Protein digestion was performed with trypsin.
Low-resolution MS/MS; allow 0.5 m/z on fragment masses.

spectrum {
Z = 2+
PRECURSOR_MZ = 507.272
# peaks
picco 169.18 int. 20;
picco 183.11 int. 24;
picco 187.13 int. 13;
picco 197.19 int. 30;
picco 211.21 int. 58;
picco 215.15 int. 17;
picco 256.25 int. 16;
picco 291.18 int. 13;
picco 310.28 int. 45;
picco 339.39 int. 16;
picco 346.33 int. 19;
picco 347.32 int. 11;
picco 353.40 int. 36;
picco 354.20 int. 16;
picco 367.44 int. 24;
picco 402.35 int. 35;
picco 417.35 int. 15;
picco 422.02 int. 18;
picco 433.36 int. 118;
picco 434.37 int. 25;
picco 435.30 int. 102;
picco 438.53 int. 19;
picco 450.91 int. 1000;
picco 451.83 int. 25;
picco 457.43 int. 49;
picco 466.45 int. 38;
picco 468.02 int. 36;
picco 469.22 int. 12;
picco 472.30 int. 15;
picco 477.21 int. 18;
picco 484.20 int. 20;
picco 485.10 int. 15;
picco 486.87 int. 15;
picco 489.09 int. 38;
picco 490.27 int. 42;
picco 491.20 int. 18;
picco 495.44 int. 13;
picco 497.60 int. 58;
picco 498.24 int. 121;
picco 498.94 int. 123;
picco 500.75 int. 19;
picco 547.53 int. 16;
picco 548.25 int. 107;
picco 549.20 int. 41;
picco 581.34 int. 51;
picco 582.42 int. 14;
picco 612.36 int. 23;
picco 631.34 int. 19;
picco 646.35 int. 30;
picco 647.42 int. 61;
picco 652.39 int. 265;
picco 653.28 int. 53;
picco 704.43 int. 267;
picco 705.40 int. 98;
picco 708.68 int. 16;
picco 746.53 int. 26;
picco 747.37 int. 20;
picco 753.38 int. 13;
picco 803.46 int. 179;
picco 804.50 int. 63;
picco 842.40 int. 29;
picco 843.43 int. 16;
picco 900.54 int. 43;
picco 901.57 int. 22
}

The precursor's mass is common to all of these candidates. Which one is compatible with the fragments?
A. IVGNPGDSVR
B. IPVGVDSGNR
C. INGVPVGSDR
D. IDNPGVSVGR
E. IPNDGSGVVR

Selected: B, IPVGVDSGNR.

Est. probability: 99%
Assigned peaks: 450.91 -> y9 2+; 704.43 -> y7; 803.46 -> y8; 498.24 -> p-H2O 2+; 433.36 -> y4; 548.25 -> y5; 705.40 -> y7 13C; 804.50 -> y8 13C; 647.42 -> y6; 211.21 -> b2; 581.34 -> b6; 310.28 -> b3; 900.54 -> y9; 549.20 -> y5 13C; 466.45 -> b5; 402.35 -> y8 2+; 434.37 -> y4 13C; 367.44 -> b4; 901.57 -> y9 13C; 582.42 -> b6 13C